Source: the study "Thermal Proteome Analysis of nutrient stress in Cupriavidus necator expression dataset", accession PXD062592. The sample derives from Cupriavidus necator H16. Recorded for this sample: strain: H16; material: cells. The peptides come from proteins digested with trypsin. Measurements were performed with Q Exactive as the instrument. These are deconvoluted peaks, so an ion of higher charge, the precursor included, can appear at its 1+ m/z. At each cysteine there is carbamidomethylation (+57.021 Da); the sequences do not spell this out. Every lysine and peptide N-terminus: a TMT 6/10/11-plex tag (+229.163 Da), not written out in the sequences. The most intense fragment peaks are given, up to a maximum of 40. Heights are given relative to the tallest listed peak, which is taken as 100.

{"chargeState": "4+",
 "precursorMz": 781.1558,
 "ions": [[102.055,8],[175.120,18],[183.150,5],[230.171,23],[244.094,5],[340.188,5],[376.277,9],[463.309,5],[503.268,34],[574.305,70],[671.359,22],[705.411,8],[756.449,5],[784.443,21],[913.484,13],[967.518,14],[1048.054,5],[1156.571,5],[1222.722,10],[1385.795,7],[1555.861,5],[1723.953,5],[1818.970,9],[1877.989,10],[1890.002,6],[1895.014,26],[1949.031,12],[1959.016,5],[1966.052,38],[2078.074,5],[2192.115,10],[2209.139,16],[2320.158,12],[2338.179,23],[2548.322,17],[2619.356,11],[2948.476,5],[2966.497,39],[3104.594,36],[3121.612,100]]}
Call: GTDAPIENEAGNGLKNDRYTVAMAR (90%)
PTMs: only the fixed ones
Chemical formula: C126[13C]8H219N37[15N]2O44S
Mass error: -2.8 ppm
Explained intensity: 78%
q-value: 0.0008
Source protein: Peptidyl-prolyl cis-trans isomerase (ppiB, Q0KCB2)
Position in protein: 65-89
Protein's organism: Cupriavidus necator
Measured neutral mass: 3120.594 Da
Order not fixed by the main ion series: G1-D3, G11-N12, G13-D17, R18-A24
Fragment assignments: precursor (3121.612), b4 (574.305), y16 (1966.052), b3 (503.268), y15 (1895.014), y19 (2338.179), intact tag (230.171), b5 (671.359), b6 (784.443), y1 (175.120), y21 (2548.322), y18 (2209.139), y8 (967.518), b7 (913.484), y16-NH3 (1949.031), y19-H2O (2320.158), y22 (2619.356), y15-NH3 (1877.989), y18-NH3 (2192.115), immonium E (102.055), y13 (1723.953), EN internal (244.094), a6 (756.449), b9 (1156.571), y17 2+ (1048.054), PIE internal (340.188), y17-NH3 (2078.074)